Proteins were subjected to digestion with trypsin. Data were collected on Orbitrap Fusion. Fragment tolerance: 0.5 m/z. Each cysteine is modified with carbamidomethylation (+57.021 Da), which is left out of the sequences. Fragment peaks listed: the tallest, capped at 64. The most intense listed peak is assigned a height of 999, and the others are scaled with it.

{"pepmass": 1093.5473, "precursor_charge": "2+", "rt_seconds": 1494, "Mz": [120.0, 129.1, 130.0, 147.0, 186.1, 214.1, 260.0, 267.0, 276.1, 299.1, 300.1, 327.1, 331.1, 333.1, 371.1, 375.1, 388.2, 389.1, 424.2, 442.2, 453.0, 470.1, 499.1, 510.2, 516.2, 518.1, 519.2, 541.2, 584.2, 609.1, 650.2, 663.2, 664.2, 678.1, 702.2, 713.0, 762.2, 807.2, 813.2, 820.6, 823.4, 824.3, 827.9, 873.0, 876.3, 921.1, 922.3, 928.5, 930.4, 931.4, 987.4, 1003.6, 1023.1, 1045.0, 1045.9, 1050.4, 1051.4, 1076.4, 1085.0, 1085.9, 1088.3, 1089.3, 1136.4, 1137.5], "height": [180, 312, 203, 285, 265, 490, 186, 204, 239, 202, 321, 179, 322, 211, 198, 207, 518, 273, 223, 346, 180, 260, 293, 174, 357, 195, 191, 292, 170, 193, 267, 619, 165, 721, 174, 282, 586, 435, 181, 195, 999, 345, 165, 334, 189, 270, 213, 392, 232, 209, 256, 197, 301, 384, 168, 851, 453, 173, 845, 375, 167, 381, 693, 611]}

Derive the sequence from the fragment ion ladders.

Precursor m/z 1093.5473, charge 2+, neutral mass 2185.080 Da.

y series, reading in from the C-terminus, initial value water plus a proton (19.018):
y1 147.0: +128.0 = K/Q
y2 260.0: +113.0 = L/I
y3 331.1: +71.1 = A
y4 388.2: +57.1 = G
y5 516.2: +128.0 = K/Q
y6 663.2: +147.0 = F
y7 762.2: +99.0 = V
y8 876.3: +114.1 = N
y10 1136.4: +260.1 = tentatively E + M, or F + L/I, or L/I + M(+15.99), or P + Y, order unknown
The whole peptide (MH+) lies 1049.7 above the last y ion, matching a stretch of undetermined residues

The b series goes from the N-terminus, and its starting value is a proton (1.007):
b(n) 214.1: +213.1 = tentatively G + R, or N + V, order unknown
b(n) 327.1: +113.0 = L/I
b(n) 442.2: +115.1 = D
b(n) 541.2: +99.0 = V
b(n) 678.1: +136.9 = H
b(n) 807.2: +129.1 = E
b(n) 1050.4: +243.2 = tentatively D + K/Q, or E + N, or G + W, or R + S, order unknown

Together the steps give <gap 213.1>LDVHE<gap 243.2><gap 260.1>NVF(K/Q)GAL(K/Q), with each open stretch written as its mass. I and L are not distinguished.

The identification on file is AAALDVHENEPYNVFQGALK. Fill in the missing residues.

- AAA: calculated 213.111, observed 213.1
- NE: calculated 243.086, observed 243.2
- PY: calculated 260.116, observed 260.1
The peptide's calculated mass is 2185.080 Da.

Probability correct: 0.99
Annotation: 823.4 (y14++) | 1050.4 (b10) | 678.1 (b7) | 1136.4 (y10) | 663.2 (y6) | 1137.5 (y10 iso1) | 762.2 (y7) | 388.2 (y4) | 214.1 (b3) | 1051.4 (b10 iso1) | 807.2 (b8) | 928.5 (b17++) | 516.2 (y5) | 442.2 (b5) | 873.0 (y15++) | 331.1 (y3) | 129.1 (y1-H2O) | 499.1 (y5-NH3) | 541.2 (b6) | 147.0 (y1) | 650.2 (a7) | 186.1 (a3) | 930.4 (y16++) | 424.2 (b5-H2O) | 299.1 (a4) | 371.1 (y4-NH3) | 876.3 (y8) | 260.0 (y2) | 120.0 (imm F) | 327.1 (b4) | 664.2 (y6 iso1)